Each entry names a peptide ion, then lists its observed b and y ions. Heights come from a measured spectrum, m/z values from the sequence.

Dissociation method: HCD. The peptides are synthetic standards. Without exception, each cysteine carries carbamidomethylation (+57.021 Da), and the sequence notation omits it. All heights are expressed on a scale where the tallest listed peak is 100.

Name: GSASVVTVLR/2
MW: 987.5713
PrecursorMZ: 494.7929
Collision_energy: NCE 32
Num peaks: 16
145.061 8 b2
175.119 12 y1
216.098 2 b3
288.203 5 y2
294.197 1 y5(2+)
303.130 7 b4
343.732 1 y6(2+)
387.271 8 y3
402.198 3 b5
488.319 46 y4
587.388 100 y5
602.314 1 b7
686.456 31 y6
773.488 39 y7
814.467 1 b9
844.525 10 y8

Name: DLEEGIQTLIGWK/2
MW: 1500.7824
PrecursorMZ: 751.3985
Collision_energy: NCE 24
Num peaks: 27
147.113 30 y1
229.118 78 b2
333.192 10 y2
358.161 52 b3
390.214 90 y3
479.790 1 y8(2+)
487.203 24 b4
503.298 33 y4
508.300 1 y9(2+)
544.225 30 b5
572.822 6 y10(2+)
616.382 16 y5
637.343 21 y11(2+)
657.309 28 b6
693.885 2 y12(2+)
717.429 45 y6
785.368 5 b7
845.488 99 y7
886.415 6 b8
958.572 23 y8
999.499 9 b9
1015.594 100 y9
1112.583 11 b10
1144.636 67 y10
1169.605 3 b11
1273.679 30 y11
1355.684 5 b12

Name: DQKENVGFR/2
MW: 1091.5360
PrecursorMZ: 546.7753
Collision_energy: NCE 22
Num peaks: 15
175.119 3 y1
244.093 16 b2
322.187 1 y2
372.188 4 b3
379.209 10 y3
425.233 29 y7(2+)
478.277 3 y4
489.262 100 y8(2+)
501.230 5 b4
592.320 9 y5
615.273 1 b5
714.342 3 b6
721.363 19 y6
771.363 1 b7
849.458 14 y7

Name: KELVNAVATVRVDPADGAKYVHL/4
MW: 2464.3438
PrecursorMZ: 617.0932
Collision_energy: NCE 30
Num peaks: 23
132.102 100 y1
258.145 32 b2
269.161 47 y2
328.192 12 b6(2+)
371.229 21 b3
394.227 40 y7(2+)
451.740 18 y8(2+)
535.785 43 y10(2+)
579.316 16 b17(3+)
655.377 21 b6
666.025 21 y19(3+)
698.401 59 b13(2+)
699.048 21 y20(3+)
733.071 23 b21(3+)
778.757 21 b22(3+)
779.757 20 y22(3+)
782.446 16 b15(2+)
787.446 26 y7
839.960 35 b16(2+)
856.460 55 y16(2+)
903.989 27 b18(2+)
905.994 21 y17(2+)
941.513 18 y18(2+)

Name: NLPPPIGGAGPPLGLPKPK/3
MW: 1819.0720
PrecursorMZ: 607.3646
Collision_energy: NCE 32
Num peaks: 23
147.113 9 y1
228.134 3 b2
244.166 30 y2
325.187 21 b3
422.240 6 b4
425.281 2 y8(2+)
469.313 17 y4
473.808 10 y9(2+)
519.293 2 b5
594.859 7 y13(2+)
632.377 3 b6
639.419 16 y6
699.927 18 y15(2+)
748.453 100 y16(2+)
752.503 5 y7
817.457 5 b9
849.556 16 y8
874.478 16 b10
946.608 3 y9
971.531 3 b11
1003.630 3 y10
1188.710 4 y13
1301.794 3 y14

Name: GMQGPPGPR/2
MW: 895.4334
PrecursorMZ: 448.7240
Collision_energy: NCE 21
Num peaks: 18
175.119 1 y1
189.069 20 b2
262.153 7 y5(2+)
272.172 2 y2
290.664 1 y6(2+)
317.128 20 b3
329.193 13 y3
354.693 51 y7(2+)
374.149 17 b4
420.213 4 y8(2+)
426.246 9 y4
471.202 1 b5
523.299 46 y5
568.255 2 b6
580.320 100 y6
625.276 1 b7
708.379 41 y7
722.329 1 b8

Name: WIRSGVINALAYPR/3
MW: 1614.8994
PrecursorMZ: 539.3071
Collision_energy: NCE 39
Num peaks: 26
175.119 16 y1
218.121 1 y3(2+)
253.640 1 y4(2+)
272.172 28 y2
300.171 2 b2
300.666 1 b5(2+)
310.182 1 y5(2+)
350.200 2 b6(2+)
406.742 1 b7(2+)
435.235 27 y3
456.272 4 b3
463.764 3 b8(2+)
499.283 4 b9(2+)
506.272 100 y4
543.304 1 b4
600.325 10 b5
619.356 39 y5
658.875 2 y12(2+)
690.393 21 y6
699.394 50 b6
715.417 2 y13(2+)
804.436 19 y7
812.478 19 b7
917.520 1 y8
926.521 12 b8
997.558 8 b9

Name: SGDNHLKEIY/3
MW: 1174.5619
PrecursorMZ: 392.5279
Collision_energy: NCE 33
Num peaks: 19
145.061 25 b2
182.081 100 y1
256.098 2 b5(2+)
260.088 6 b3
295.165 15 y2
374.131 1 b4
376.688 2 b7(2+)
401.727 8 y6(2+)
441.209 9 b8(2+)
458.748 5 y7(2+)
497.751 1 b9(2+)
511.190 12 b5
516.261 4 y8(2+)
544.772 8 y9(2+)
552.303 8 y4
624.274 11 b6
752.369 4 b7
802.446 2 y6
881.411 4 b8

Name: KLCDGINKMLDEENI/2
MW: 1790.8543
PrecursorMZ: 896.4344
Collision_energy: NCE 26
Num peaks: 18
242.186 16 b2
246.145 24 y2
375.187 11 y3
402.217 5 b3
517.244 58 b4
587.310 13 b10(2+)
644.823 20 b11(2+)
687.349 29 b6
709.344 17 b12(2+)
773.866 64 b13(2+)
801.392 18 b7
830.887 100 b14(2+)
929.487 21 b8
1060.528 19 b9
1105.519 12 y9
1173.612 24 b10
1275.625 16 y11
1288.639 18 b11

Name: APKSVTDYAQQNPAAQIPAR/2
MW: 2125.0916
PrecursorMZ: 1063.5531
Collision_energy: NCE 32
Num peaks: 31
169.097 18 b2
175.119 12 y1
246.156 4 y2
297.192 24 b3
343.209 100 y3
384.224 22 b4
456.293 30 y4
483.293 23 b5
584.340 33 b6
584.352 33 y5
655.389 18 y6
699.367 28 b7
726.426 4 y7
823.478 77 y8
862.430 27 b8
915.461 2 y17(2+)
933.468 18 b9
937.521 36 y9
979.508 17 y18(2+)
1028.035 11 y19(2+)
1061.526 11 b10
1065.580 28 y10
1189.585 11 b11
1193.639 27 y11
1264.676 33 y12
1303.628 14 b12
1427.739 25 y13
1542.755 14 b15
1542.766 14 y14
1643.814 17 y15
1783.897 5 b17

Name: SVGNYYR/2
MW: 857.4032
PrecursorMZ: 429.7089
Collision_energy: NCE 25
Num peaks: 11
175.119 3 y1
187.108 17 b2
244.129 1 b3
308.148 1 y4(2+)
336.659 1 y5(2+)
338.182 3 y2
386.193 2 y6(2+)
501.246 4 y3
615.289 5 y4
672.310 100 y5
771.378 1 y6

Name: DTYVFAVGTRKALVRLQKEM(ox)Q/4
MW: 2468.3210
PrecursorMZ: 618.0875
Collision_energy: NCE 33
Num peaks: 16
147.076 57 y1
217.082 17 b2
294.112 3 y2
380.145 10 b3
479.214 2 b4
558.654 5 y14(3+)
591.677 6 y15(3+)
615.356 22 y16(3+)
616.345 2 y10(2+)
664.379 100 y17(3+)
697.402 53 y18(3+)
751.756 33 y19(3+)
837.478 4 y14(2+)
887.012 3 y15(2+)
922.530 5 y16(2+)
996.065 9 y17(2+)